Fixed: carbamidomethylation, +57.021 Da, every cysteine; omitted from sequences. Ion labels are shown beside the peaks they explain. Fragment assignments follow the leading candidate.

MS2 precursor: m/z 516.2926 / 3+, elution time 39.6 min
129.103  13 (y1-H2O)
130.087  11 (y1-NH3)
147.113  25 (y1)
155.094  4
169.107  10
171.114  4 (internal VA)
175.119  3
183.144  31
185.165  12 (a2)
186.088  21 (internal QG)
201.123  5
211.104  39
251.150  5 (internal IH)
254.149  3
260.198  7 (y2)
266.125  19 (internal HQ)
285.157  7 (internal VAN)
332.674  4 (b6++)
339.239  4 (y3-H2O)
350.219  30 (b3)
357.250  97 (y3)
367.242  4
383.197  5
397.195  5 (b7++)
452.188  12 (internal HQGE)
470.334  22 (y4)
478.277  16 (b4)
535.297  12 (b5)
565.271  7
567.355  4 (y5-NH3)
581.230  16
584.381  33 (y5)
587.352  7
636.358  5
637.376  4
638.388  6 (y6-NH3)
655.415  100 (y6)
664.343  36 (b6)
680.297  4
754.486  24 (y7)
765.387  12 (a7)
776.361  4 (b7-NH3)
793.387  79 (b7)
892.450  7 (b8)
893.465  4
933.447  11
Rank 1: VIHQGEEVANLPIK
How sure: secure
PTMs: none
Formula: C69H115N19O21
Calculated monoisotopic mass: 1545.8515 Da
Bond coverage: 11 of 13
Neutral mass: 1545.856 Da

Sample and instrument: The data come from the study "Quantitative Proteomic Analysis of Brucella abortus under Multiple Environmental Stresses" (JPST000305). The origin of the sample is Brucella abortus. Conditions of this sample: strain: 104-M; material: cells. The proteins underwent trypsin digestion. Source instrument: Q Exactive.